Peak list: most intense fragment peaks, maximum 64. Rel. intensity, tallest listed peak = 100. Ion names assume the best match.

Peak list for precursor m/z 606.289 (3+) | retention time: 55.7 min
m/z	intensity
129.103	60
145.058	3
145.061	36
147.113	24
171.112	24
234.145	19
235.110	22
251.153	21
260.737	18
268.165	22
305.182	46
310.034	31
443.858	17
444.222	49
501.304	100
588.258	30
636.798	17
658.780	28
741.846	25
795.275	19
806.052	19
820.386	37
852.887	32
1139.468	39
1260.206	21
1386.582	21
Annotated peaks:
m/z 147.113: y1
m/z 234.145: y2
m/z 305.182: y3
m/z 501.304: y5
m/z 251.153: y5++
m/z 636.798: y11++
m/z 171.112: b2
m/z 658.780: b11++
m/z 129.103: y1-H2O
m/z 741.846: y13-NH3++
m/z 268.165: int. PVA
Rank 1: IGM(ox)QVEDHQFDPVASK
Estimated confidence: highly likely, 90%
Other possibilities: none
Molecular formula: C78H121N21O27S; Bond coverage: 6 of 15; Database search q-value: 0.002; Measured neutral mass: 1815.845 Da; Specificity: one end was not made by the enzyme; Stretches of unproven order: I1-G2, M3-V5, E6-D11, P12-V13

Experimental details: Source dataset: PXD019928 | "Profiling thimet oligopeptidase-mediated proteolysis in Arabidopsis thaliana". The sample material stems from Arabidopsis thaliana. Protein cleavage by trypsin. These spectra were measured on Q Exactive HF-X.